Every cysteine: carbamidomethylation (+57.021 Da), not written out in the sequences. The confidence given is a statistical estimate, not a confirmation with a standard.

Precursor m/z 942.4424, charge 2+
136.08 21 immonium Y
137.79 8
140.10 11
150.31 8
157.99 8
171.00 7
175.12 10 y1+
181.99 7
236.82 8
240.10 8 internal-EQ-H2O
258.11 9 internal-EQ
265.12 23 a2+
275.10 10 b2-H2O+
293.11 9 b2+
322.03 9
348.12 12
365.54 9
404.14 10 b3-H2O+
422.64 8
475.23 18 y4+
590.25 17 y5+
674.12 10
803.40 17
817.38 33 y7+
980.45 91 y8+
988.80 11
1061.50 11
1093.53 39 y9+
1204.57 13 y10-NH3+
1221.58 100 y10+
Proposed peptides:
#1 EYEQIQIYNIDNGER (99%)
Elemental formula: C81H122N22O30
Calculated monoisotopic mass: 1882.8697 Da
Mass error: +0.3 ppm
Backbone bonds with an ion: 8 of 14
Observed mass: 1882.870 Da

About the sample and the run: Organism: Pseudomonas aeruginosa BWHPSA046. Experimental condition: strain: PAO1; material: total cell lysate; extract: streptavidin enrichment of desthiobiotin-clicked proteins. Enzyme used for proteolysis: trypsin. Instrument: Q Exactive Plus. Charge deconvolution was applied to those fragments whose charge was readable.